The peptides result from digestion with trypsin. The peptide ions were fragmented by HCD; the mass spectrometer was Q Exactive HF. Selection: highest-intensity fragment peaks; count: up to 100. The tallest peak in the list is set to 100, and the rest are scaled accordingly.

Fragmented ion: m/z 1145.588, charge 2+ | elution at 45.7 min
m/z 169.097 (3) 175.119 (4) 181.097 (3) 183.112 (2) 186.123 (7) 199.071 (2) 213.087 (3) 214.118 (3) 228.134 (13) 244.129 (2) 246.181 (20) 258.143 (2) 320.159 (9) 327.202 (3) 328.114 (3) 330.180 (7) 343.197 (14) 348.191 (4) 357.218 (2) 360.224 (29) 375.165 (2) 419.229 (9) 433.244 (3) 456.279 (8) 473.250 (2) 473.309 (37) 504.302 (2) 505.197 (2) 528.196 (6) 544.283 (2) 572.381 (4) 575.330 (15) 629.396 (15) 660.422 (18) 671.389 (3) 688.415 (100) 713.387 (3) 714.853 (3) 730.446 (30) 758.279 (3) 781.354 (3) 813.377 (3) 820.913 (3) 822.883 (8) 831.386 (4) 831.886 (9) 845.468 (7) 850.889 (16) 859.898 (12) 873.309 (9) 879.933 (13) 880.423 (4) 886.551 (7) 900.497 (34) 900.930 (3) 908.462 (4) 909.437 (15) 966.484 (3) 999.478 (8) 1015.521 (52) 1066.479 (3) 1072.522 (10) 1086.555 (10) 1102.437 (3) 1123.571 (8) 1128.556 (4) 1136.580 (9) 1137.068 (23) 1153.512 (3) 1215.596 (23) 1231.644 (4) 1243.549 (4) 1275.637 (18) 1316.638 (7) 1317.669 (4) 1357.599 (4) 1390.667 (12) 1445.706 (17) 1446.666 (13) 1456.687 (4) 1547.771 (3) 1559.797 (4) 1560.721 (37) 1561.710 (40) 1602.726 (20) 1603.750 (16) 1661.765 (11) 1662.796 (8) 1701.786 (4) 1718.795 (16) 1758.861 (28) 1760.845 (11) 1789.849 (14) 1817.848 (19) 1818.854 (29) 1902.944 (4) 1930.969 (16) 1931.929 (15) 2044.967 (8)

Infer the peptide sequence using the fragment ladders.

The precursor is at m/z 1145.588, its charge is 2+, and its neutral mass is 2289.161 Da.

In the y series, reading runs from the C-terminus and begins at water plus a proton (19.018):
y2 246.181: +227.163 = perhaps K + V (order unknown)
y3 360.224: +114.043 = N
y4 473.309: +113.085 = L/I
y5 572.381: +99.072 = V
y6 629.396: +57.015 = G
y7 730.446: +101.050 = T
y8 845.468: +115.022 = D
y(n) 1275.637: +430.169 = a gap (residues unknown)
y(n) 1390.667: +115.030 = D
From the end of the y ladder to the whole peptide (MH+): 899.50 = a gap (residues unknown)

With a proton (1.007) as the starting point, the b ladder from the N-terminus reads:
b(n) 357.218: +356.211 = a gap (residues unknown)
b(n) 504.302: +147.084 = F
b(n) 575.330: +71.028 = A
b(n) 688.415: +113.085 = L/I
b(n) 900.497: +212.082 = perhaps D + P (order unknown)
b(n) 1015.521: +115.024 = D
b(n) 1086.555: +71.034 = A
b(n) 1215.596: +129.041 = E
b(n) 1316.638: +101.042 = T
b(n) 1560.721: +244.083 = perhaps D + E, or M(+15.99) + P (order unknown)
b(n) 1661.765: +101.044 = T
b(n) 1718.795: +57.030 = G
b(n) 1817.848: +99.053 = V
b(n) 2044.967: +227.119 = perhaps A + R, or L/I + N, or Q + V (order unknown)
Remaining mass between the last b ion and MH+ - H2O: 227.19 = a gap (residues unknown)

Joining the ladders at b 1316.638 and y 845.468: 129.07 = E

What the steps support is <356.211>FAL<212.082>DAETEDTGVLN<227.163>; they leave the rest open. I and L are not distinguished.

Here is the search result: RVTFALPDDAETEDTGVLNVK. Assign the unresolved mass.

356.211 Da is RVT, whose residues add up to 356.217.
212.082 Da is PD, whose residues add up to 212.080.
227.163 Da is VK, whose residues add up to 227.163.
Total: 2289.149 Da calculated, 2289.161 Da from the precursor.

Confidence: 99%
Ion assignments:
ion	m/z
internal NV-CO	186.123
internal PD	213.087
internal NV	214.118
internal LN	228.134
y2	246.181
internal TGV	258.143
internal TFA	320.159
internal VLN	327.202
internal PDD	328.114
internal VTF-H2O	330.180
y3-NH3	343.197
internal VTF	348.191
b3	357.218
y3	360.224
internal VTFA	419.229
internal TFAL	433.244
y4-NH3	456.279
y4	473.309
b4	504.302
internal PDDAE	528.196
y5	572.381
b5	575.330
y6	629.396
a6	660.422
b6-NH3	671.389
b6	688.415
y7	730.446
b15-NH3++	822.883
b15++	831.386
y8	845.468
b16-H2O++	850.889
b16++	859.898
b8	900.497
b17-NH3++	900.930
b17++	909.437
b9	1015.521
b20++	1072.522
b10	1086.555
precursor-H2O++	1136.580
precursor-NH3++	1137.068
b11	1215.596
y12	1275.637
b12	1316.638
y13	1390.667
b13	1445.706
b14	1560.721
y15	1602.726
b15	1661.765
b16-NH3	1701.786
b16	1718.795
a17	1789.849
b17	1817.848
b17 isotope	1818.854
a18	1902.944
b18	1930.969
b19	2044.967